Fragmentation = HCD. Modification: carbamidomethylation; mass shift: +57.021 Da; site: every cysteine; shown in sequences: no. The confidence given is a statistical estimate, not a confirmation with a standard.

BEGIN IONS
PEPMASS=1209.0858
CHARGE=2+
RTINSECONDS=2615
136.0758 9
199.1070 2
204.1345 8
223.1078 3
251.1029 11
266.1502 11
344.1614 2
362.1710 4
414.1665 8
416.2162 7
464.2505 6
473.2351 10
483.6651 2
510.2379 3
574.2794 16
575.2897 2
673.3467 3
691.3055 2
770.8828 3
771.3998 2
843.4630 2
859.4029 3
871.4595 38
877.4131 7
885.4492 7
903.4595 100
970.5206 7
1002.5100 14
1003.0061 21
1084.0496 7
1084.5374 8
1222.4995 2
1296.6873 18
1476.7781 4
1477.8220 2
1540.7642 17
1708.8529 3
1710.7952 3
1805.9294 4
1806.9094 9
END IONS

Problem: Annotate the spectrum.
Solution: 204.13 y_2+ +GK; 416.22 y_4+ +PD; 473.24 y_5+ +G; 574.28 y_6+ +T; 673.35 y_7+ +V; 843.46 y_9+ +GL; 1296.69 y_14+; 1540.76 y_16+ +PM(+15.99); 770.88 y_16++; 1708.85 y_18+ +PA; 1805.93 y_19+ +P; 903.46 y_19++; 1002.51 y_21++ +PT; 1084.05 y_22++ +Y; 251.10 b_2+ +SY; 414.17 b_3+ +Y; 877.41 b_8+; 1476.78 y_16-CH4SO+; 871.46 y_19-CH4SO++; 691.31 b_6-H2O+; 859.40 b_8-H2O+; 223.11 a_2+; 199.11 int PT; 266.15 int PPA; 344.16 int YPT-H2O; 362.17 int YPT; 464.25 int PTPPA; 510.24 int PPAPM(+15.99); 136.08 Imm-Y; 1003.01 y_21++ 13C

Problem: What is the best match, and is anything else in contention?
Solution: SYYPTPPAPM(+15.99)PGPTTGLVTGPDGK (very strong)

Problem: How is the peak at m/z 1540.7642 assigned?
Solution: The peak at m/z 1540.7642 is the ion y_16+, which here means the last 16 residues (PMPGPTTGLVTGPDGK), charge 1+.

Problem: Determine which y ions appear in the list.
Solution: y2, y4, y5, y6, y7, y9, y14, y16, y18, y19, y21 and y22.

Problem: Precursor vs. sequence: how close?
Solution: The m/z calculates to 1209.0883, so the error is -2.1 ppm.

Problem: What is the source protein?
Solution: Lipopolysaccharide-induced tumor necrosis factor-alpha factor (LITAF, Q99732), residues 31 to 54.